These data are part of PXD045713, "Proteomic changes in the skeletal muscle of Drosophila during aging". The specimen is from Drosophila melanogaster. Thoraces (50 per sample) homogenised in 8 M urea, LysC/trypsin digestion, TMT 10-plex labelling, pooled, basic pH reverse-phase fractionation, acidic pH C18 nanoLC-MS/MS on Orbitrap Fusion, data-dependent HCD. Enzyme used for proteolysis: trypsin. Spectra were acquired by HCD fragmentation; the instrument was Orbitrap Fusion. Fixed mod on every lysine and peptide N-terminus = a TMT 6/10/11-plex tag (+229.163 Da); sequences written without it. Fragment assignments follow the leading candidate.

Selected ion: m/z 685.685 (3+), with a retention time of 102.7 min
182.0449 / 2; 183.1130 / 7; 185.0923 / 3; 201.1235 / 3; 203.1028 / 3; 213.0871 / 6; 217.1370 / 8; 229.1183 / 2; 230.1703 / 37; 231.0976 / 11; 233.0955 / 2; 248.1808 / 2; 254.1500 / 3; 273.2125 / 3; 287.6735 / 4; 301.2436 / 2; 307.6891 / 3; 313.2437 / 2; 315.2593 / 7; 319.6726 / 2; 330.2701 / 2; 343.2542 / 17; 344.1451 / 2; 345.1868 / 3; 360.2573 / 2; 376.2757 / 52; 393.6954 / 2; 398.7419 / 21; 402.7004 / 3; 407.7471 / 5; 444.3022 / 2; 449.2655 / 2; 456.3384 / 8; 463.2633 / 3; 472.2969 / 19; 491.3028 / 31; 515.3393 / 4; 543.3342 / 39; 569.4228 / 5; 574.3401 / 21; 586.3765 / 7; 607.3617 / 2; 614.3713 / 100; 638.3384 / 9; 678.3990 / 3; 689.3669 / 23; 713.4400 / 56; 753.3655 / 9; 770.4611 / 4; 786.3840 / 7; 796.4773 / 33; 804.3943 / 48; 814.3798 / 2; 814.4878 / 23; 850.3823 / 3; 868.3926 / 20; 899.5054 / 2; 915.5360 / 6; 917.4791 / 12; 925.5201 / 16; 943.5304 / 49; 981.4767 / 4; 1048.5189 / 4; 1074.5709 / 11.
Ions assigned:
b_4 614.37
b_5 713.44
y_1 376.28
b_7 943.53
y_5-CH4SO 804.39
b_3 543.33
cleaved tag 230.17
b_6-H2O 796.48
y_2 491.30
y_4-CH4SO 689.37
b_6 814.49
y_3-CH4SO 574.34
y_5 868.39
b_2 472.30
b_1 343.25
b_7-H2O 925.52
y_6-CH4SO 917.48
b_8 1074.57
internal TE 231.10
y_4 753.37
y_3 638.34
a_1 315.26
internal VT-H2O 183.11
a_4 586.38
a_7 915.54
internal TE-H2O 213.09
y_6 981.48
a_3 515.34
y_7-CH4SO 1048.52
y_3-CH4SO^2 287.67
y_5-H2O 850.38
internal TE-CO 203.10
internal VT 201.12
internal IDD 344.15
a_2 444.30
y_3^2 319.67
internal ID 229.12
Sequences that fit: {"IEAAVTEMIDDM(ox)DK": 0.99}
Modified residues: oxidation on M12 | Chemical formula: C81[13C]8H149N17[15N]2O31S2 | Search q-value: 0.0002 | Protein: GEO08987p1 (Dmel\CG5323, Q7JVK8) | Protein positions: 9-22 | Precursor neutral mass: 2054.033 Da | Order not fixed by the main ion series: none